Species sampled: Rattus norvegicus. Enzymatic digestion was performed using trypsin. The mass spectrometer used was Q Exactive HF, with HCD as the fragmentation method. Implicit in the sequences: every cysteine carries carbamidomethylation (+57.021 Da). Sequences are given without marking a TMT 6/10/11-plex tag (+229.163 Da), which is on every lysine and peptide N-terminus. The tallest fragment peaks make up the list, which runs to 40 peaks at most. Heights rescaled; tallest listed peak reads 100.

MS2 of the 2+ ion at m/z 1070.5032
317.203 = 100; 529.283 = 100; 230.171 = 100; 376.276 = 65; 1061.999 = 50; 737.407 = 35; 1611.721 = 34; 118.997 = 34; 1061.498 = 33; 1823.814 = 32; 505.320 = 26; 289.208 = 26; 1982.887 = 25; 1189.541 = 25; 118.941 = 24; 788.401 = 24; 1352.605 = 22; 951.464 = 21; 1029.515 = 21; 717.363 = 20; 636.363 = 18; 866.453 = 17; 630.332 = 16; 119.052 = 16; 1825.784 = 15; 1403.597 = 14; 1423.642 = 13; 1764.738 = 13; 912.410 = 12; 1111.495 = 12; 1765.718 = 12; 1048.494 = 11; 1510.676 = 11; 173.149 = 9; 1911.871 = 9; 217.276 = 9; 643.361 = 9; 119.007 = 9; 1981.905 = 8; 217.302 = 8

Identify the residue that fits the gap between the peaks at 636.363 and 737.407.
A gap of 101.044 fits threonine (T), residue mass 101.048.

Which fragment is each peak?
376.276	y1
505.320	y2
636.363	y3
737.407	y4
866.453	y5
1029.515	y6
1189.541	y7
1352.605	y8
1423.642	y9
1510.676	y10
1611.721	y11
1823.814	y13
912.410	y13++
317.203	b1
529.283	b3
630.332	b4
717.363	b5
788.401	b6
951.464	b7
1111.495	b8
1403.597	b10
1764.738	b13
289.208	a1
1061.498	precursor-H2O++
1061.999	precursor-NH3++
230.171	whole tag

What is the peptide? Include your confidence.
SPDTSAYCYETMEK [99%]

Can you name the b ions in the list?
b1, b3, b4, b5, b6, b7, b8, b10 and b13.

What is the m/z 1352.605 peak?
The identity of the m/z 1352.605 peak is y8: the last 8 residues (YCYETMEK), charge 1+.

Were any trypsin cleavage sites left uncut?
Missed sites: 0.

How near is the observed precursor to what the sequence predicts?
The calculated value is m/z 1070.5026, and the resulting error is +0.6 ppm.